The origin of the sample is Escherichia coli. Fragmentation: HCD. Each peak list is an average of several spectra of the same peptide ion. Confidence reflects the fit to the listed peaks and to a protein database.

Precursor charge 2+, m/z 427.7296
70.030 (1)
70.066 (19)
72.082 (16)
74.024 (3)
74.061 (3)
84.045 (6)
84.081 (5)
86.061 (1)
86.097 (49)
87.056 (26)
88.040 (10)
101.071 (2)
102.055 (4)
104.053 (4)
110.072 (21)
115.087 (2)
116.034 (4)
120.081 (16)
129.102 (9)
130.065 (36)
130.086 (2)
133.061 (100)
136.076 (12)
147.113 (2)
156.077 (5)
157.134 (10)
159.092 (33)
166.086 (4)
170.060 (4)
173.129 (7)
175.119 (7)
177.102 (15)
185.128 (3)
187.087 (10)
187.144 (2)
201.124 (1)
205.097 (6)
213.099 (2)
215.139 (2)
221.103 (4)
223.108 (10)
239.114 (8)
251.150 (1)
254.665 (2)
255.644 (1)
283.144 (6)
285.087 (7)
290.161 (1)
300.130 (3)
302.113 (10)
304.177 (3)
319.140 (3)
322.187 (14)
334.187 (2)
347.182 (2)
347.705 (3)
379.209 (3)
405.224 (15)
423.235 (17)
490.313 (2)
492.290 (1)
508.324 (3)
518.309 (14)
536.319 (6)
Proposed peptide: AIHTLWN
Posterior probability: 0.98
Modifications: none
Theoretical neutral mass: 853.4446 Da
Backbone bonds with an ion: 5 of 6
Peak assignments:
ion	m/z
imm(T)	74.061
imm(L/I)	86.097
imm(N)	87.056
imm(H)	110.072
y1-NH3+	116.034
y1+	133.061
a2+	157.134
imm(W)	159.092
b2+	185.128
internal-TL-CO	187.144
internal-TL	215.139
internal-HT-H2O	221.103
internal-HT	239.114
internal-IH	251.150
y2-NH3+	302.113
b3-H2O+	304.177
y2+	319.140
b3+	322.187
b4-H2O+	405.224
b4+	423.235
a5+	508.324
b5-H2O+	518.309
b5+	536.319